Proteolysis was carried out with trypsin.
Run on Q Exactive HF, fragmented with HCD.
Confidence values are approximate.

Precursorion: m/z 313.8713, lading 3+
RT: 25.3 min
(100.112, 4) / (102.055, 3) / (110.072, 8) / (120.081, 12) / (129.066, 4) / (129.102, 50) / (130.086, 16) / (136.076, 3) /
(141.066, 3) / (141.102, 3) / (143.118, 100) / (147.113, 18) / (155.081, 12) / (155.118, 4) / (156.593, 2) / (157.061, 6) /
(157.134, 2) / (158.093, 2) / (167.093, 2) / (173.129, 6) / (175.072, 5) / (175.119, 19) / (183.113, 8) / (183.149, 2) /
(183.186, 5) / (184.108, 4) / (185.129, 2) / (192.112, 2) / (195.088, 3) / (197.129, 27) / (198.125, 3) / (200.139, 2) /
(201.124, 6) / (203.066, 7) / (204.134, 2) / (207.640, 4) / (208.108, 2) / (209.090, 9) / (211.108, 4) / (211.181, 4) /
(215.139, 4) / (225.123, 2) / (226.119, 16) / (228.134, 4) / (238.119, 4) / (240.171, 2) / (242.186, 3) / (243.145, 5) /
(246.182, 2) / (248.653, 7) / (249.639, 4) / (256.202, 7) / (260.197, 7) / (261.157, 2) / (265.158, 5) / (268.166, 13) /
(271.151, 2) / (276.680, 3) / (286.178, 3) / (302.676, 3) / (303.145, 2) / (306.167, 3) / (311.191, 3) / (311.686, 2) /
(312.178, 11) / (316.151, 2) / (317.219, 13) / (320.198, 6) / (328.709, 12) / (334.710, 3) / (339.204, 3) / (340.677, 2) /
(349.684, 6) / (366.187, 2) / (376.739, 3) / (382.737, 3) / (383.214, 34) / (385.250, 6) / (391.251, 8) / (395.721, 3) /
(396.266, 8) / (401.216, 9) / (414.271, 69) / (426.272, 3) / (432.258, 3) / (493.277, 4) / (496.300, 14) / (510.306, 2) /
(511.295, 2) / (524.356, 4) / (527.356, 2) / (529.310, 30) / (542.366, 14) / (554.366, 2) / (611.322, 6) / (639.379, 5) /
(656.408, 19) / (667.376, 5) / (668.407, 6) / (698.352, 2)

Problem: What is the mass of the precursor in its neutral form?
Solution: 938.592 Da, calculated as (m/z − 1.00728) × 3.

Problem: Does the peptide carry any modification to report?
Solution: Yes, the peptide carries carbamidomethylation on the N-terminus.

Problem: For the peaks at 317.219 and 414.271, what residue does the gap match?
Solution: That is a gap of 97.052, so it matches proline (P) (residue mass 97.053).

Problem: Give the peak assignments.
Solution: y1 +K (147.113); y2 +L (260.197); y3 +G (317.219); y4 +P (414.271); y4(2+) (207.640); y5 +K (542.366); y6 +N (656.408); y6(2+) (328.709); y7(2+) +L (385.250); y1-18 (129.102); y1-17 (130.086); y2-18 (242.186); y6-17 (639.379); y6-17(2+) (320.198); y7-17(2+) (376.739); a1 (143.118); a2 (256.202); internal PGL (268.166)

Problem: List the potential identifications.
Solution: [+57.0215]-ILNKPGLK
Conf.: 90%

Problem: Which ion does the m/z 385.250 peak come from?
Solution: Peak at m/z 385.250, assigned y7(2+): the last 7 residues (LNKPGLK), charge 2+.

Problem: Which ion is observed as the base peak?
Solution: The signal at m/z 143.118 corresponds to a1, namely the first residue (I), charge 1+, minus CO.

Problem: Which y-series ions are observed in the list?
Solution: y1, y2, y3, y4, y5, y6 and y7.